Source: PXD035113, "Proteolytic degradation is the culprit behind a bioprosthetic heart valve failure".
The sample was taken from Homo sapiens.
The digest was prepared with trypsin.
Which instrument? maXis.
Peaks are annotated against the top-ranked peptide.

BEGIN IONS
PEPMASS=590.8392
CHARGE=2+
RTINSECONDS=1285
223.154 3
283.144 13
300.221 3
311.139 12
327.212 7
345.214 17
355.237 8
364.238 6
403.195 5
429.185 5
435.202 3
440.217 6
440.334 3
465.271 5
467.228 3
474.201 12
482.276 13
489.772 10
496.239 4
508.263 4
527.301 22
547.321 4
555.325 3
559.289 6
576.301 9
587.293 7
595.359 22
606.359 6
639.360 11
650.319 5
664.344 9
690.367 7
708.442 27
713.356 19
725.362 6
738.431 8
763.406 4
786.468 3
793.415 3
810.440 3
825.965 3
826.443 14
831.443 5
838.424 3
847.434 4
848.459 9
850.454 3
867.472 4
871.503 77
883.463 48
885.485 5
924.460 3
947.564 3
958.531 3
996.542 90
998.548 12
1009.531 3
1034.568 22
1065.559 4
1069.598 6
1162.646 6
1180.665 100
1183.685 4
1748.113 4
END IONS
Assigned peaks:
mz,ion
576.30,y5
713.36,y6
826.44,y7
883.46,y8
996.54,y9
555.33,y10++
355.24,b4
848.46,b8
1034.57,b10
489.77,y9-H2O++
831.44,b8-NH3
465.27,b9-H2O++
1180.67,precursor
Best hit: AILGIHNEVSK
Certainty: 0.99
Not ruled out: -
Theoretical neutral mass: 1179.6612 Da
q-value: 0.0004
Protein match: Alpha-actinin-1 (ACTN1, P12814)
Residues: 567-577
Protein's organism: Homo sapiens
Measured neutral mass: 1179.664 Da
Termini: one end was not made by the enzyme
Order not fixed by the main ion series: N7-E8, V9-S10